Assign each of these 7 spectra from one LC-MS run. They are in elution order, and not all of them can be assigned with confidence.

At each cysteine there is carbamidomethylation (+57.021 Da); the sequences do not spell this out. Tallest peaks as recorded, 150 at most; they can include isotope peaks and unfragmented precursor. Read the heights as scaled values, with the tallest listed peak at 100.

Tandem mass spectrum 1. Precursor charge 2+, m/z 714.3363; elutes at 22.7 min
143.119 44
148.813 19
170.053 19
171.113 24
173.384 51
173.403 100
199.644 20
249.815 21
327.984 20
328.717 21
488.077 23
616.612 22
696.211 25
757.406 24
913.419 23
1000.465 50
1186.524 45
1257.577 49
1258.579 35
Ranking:
* AVAGESSFNTTTDK 90%
Modified residues: none
Formula: C59H94N16O25
Error: +0.3 ppm
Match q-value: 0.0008
Fragment matches:
y9: 1000.465
y12: 1257.577
y11: 1186.524
a2: 143.119
y12 isotope: 1258.579
b2: 171.113
y8: 913.419

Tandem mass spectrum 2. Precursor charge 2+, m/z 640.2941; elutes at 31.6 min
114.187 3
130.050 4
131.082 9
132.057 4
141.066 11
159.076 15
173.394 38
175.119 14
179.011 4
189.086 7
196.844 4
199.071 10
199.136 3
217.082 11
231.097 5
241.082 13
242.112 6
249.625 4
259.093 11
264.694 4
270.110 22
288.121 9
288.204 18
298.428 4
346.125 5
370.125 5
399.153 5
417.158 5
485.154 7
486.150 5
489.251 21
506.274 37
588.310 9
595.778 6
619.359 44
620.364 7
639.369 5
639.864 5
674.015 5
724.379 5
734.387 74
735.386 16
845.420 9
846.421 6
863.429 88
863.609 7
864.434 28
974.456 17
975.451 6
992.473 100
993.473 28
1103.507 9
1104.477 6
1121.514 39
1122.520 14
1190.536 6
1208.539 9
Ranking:
* ASEEEDLW(+31.99)IR 90%
Modified residues: dioxidation on W8
Formula: C54H82N14O22
Error: +0.7 ppm
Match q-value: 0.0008
Fragment matches:
y7: 992.473
y6: 863.429
y5: 734.387
y4: 619.359
y8: 1121.514
y3: 506.274
y7 isotope: 993.473
y6 isotope: 864.434
b3-H2O: 270.110
y3-NH3: 489.251
y2: 288.204
y7-H2O: 974.456
y5 isotope: 735.386
b2: 159.076
y1: 175.119
y8 isotope: 1122.520
int. EE-H2O: 241.082
int. SE: 217.082
int. EE: 259.093
b2-H2O: 141.066
int. SE-H2O: 199.071
a2: 131.082
y6-H2O: 845.420
y8-H2O: 1103.507
b3: 288.121
y9: 1208.539
y4 isotope: 620.364
int. SE-CO: 189.086
y7-H2O isotope: 975.451
y8-NH3: 1104.477
y6-H2O isotope: 846.421
y9-H2O²⁺: 595.778
y9-H2O: 1190.536
b4: 417.158
int. EE-CO: 231.097
int. SEE: 346.125
b4-H2O: 399.153

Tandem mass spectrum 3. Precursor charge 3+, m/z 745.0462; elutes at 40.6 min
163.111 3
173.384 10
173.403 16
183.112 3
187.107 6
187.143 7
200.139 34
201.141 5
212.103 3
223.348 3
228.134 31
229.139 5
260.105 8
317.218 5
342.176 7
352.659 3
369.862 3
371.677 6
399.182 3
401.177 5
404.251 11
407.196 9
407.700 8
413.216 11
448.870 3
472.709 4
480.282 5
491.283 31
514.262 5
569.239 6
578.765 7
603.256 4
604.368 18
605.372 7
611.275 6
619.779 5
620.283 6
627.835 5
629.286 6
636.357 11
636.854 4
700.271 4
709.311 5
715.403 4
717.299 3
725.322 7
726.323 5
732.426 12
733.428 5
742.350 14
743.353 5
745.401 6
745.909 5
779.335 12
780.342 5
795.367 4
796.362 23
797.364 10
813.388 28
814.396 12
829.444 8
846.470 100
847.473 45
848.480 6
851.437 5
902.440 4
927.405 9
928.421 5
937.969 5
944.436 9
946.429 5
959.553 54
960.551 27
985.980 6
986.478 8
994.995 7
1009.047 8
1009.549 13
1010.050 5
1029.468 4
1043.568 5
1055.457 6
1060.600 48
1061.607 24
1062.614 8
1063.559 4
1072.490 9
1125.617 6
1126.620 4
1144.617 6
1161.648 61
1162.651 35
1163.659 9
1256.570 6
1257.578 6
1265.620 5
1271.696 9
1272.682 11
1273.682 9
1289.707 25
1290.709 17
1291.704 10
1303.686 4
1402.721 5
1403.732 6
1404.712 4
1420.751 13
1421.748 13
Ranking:
* NLNATNNAMQTTINQLSSGLK 99%
Modified residues: none
Formula: C91H157N29O34S
Error: -0.0 ppm
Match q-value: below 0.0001
Fragment matches:
y8: 846.470
y11: 1161.648
y9: 959.553
y10: 1060.600
y8 isotope: 847.473
y11 isotope: 1162.651
a2: 200.139
b2: 228.134
y5: 491.283
b8: 813.388
y9 isotope: 960.551
y12: 1289.707
y10 isotope: 1061.607
b8-NH3: 796.362
y6: 604.368
y12 isotope: 1290.709
b7: 742.350
y13 isotope: 1421.748
y13: 1420.751
y7: 732.426
b8 isotope: 814.396
y12-NH3: 1272.682
b4: 413.216
y4: 404.251
y12-H2O²⁺: 636.357
y12 2nd isotope: 1291.704
b8-NH3 isotope: 797.364
b9: 944.436
y11 2nd isotope: 1163.659
y12-NH3 isotope: 1273.682
b10: 1072.490
b9-NH3: 927.405
y12-H2O: 1271.696
y8-NH3: 829.444
y10 2nd isotope: 1062.614
int. MQ: 260.105
y6 isotope: 605.372
y19-NH3²⁺: 994.995
b7-NH3: 725.322
b3: 342.176
y11-NH3: 1144.617
b10-NH3: 1055.457
y13-NH3: 1403.732
b6-NH3: 611.275
b12-H2O: 1256.570
y8 2nd isotope: 848.480
b12-H2O isotope: 1257.578
y18-NH3²⁺: 937.969
y7 isotope: 733.428
b7 isotope: 743.353
y9²⁺: 480.282
b2 isotope: 229.139
y10-NH3: 1043.568
b5: 514.262
b7-NH3 isotope: 726.323
a2 isotope: 201.141
int. NATN: 401.177
y3: 317.218
y16-H2O²⁺: 851.437
y12-H2O²⁺ isotope: 636.854
y7-NH3: 715.403

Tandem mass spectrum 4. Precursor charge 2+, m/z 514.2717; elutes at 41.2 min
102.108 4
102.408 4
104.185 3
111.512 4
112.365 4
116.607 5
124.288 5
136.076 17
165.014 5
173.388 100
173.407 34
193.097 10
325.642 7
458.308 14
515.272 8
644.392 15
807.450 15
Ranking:
* GYYWLLGR 90%
Modified residues: none
Formula: C51H70N12O11
Error: +0.1 ppm
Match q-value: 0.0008
Fragment matches:
imm(Y): 136.076
y6: 807.450
y5: 644.392
y4: 458.308
a2: 193.097

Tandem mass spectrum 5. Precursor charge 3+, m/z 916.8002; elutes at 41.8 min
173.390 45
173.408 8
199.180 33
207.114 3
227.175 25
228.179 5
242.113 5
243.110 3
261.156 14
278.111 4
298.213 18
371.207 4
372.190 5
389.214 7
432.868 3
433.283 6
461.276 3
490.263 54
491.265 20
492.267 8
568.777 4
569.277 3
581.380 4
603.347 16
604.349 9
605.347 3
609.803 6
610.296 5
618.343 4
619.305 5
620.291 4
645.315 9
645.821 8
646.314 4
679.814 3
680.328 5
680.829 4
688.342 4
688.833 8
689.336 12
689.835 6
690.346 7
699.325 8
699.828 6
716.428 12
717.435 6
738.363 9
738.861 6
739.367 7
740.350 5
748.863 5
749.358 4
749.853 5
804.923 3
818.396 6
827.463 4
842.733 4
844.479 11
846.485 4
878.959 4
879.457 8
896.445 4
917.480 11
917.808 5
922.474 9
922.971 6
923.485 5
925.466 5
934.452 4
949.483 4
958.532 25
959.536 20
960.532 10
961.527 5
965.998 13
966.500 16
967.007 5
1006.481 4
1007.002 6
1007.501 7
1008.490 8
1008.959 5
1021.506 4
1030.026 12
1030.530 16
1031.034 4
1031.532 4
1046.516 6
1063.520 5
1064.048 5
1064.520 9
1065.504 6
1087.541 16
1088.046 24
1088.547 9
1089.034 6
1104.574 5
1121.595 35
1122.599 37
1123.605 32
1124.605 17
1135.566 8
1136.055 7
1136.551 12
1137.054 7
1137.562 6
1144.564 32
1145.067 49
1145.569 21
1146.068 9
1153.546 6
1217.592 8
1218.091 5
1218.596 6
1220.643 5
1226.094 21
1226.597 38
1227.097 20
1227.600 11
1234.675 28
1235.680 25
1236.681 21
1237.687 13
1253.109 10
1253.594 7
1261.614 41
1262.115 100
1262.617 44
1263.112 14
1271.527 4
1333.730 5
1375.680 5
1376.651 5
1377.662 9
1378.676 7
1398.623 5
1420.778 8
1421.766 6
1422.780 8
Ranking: no confident match

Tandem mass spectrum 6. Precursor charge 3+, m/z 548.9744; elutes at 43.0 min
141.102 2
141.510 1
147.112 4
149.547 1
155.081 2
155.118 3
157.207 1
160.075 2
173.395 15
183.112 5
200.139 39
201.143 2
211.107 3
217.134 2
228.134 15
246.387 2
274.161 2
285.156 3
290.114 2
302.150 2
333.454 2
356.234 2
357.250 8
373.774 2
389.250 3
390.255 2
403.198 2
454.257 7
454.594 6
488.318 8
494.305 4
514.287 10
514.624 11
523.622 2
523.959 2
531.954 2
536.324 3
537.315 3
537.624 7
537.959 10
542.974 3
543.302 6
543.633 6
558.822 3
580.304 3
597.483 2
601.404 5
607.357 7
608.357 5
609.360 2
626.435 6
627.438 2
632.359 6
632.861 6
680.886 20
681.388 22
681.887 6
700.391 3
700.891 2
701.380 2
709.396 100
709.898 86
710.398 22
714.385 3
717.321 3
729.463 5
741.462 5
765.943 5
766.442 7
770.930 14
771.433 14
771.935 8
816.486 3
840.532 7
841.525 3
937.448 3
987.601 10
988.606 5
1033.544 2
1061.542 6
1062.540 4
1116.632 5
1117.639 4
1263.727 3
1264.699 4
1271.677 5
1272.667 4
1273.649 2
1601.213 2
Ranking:
* NLGPFEFVDRLPLK 99%
Modified residues: none
Formula: C78H121N19O20
Error: -1.3 ppm
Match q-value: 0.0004
Fragment matches:
y12²⁺: 709.396
y12²⁺ isotope: 709.898
a2: 200.139
y11²⁺ isotope: 681.388
y12²⁺ 2nd isotope: 710.398
y11²⁺: 680.886
b2: 228.134
y8: 987.601
y3: 357.250
y11³⁺: 454.257
y7: 840.532
y13²⁺ isotope: 766.442
y10²⁺: 632.359
y5: 626.435
y11³⁺ isotope: 454.594
y11²⁺ 2nd isotope: 681.887
precursor-NH3³⁺ isotope: 543.633
precursor-NH3³⁺: 543.302
y10²⁺ isotope: 632.861
y9: 1116.632
y6: 741.462
y13²⁺: 765.943
y8 isotope: 988.606
y9 isotope: 1117.639
y1: 147.112
y8²⁺: 494.305
b2-NH3: 211.107
precursor-H2O³⁺: 542.974
y9²⁺: 558.822
b3: 285.156
y12-H2O²⁺: 700.391
y12-H2O²⁺ isotope: 700.891
int. GP: 155.081
y5 isotope: 627.438
a2 isotope: 201.143
int. GPF: 302.150

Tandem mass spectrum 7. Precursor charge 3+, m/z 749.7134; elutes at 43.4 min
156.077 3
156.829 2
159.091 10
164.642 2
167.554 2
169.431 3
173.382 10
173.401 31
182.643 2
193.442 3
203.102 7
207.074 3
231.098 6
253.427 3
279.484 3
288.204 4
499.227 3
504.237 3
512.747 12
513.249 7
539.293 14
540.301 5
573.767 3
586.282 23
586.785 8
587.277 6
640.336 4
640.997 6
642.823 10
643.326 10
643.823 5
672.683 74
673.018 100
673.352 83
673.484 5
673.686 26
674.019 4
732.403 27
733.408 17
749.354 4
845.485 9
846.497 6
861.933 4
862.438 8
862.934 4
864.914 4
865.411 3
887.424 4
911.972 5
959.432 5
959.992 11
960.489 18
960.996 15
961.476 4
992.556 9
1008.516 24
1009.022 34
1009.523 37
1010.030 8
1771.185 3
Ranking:
* TEPPVSNSAFSHFLPFAEIR via the M+1 peak 90%
Modified residues: none
Formula: C104H152N26O30
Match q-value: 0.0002
Fragment matches:
y18³⁺ isotope: 673.018
y18³⁺ 2nd isotope: 673.352
y18³⁺: 672.683
y18²⁺ 2nd isotope: 1009.523
y18²⁺ isotope: 1009.022
y6: 732.403
y18³⁺ 3rd isotope: 673.686
y18²⁺: 1008.516
y17²⁺ isotope: 960.489
y6 isotope: 733.408
y17²⁺ 2nd isotope: 960.996
y17²⁺: 959.992
y8: 992.556
y7: 845.485
y18²⁺ 3rd isotope: 1010.030
y15²⁺ isotope: 862.438
a2: 203.102
b2: 231.098
y2: 288.204
y15²⁺ 2nd isotope: 862.934
y17³⁺: 640.336
y15²⁺: 861.933

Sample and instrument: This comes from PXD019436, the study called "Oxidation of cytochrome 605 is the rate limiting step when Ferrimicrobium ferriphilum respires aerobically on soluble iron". organism=Ferrimicrobium acidiphilum DSM 19497. Proteolytic enzyme: trypsin. Instrument and fragmentation method: Orbitrap Fusion, HCD.